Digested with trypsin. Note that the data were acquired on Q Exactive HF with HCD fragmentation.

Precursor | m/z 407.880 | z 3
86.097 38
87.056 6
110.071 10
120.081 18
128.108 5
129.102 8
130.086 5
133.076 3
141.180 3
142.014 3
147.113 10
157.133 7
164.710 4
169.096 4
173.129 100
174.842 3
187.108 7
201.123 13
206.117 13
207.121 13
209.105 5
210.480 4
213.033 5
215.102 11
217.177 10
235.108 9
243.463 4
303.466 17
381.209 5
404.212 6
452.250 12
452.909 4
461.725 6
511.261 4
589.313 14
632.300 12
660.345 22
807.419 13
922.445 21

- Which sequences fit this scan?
  SIVDFAHASFK (99%)

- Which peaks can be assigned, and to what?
  86.10 imm(L/I), 110.07 imm(H), 120.08 imm(F), 129.10 y1-H2O, 130.09 y1-NH3, 147.11 y1, 173.13 a2, 187.11 internal VD-CO, 201.12 b2, 209.11 internal AH, 215.10 internal VD, 235.11 internal SF, 381.21 y3, 404.21 y7++, 452.25 y4, 461.73 y8++, 511.26 y9++, 589.31 y5, 660.35 y6, 807.42 y7, 922.45 y8

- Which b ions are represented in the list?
  b2.

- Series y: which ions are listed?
  y1, y3, y4, y5, y6, y7, y8 and y9.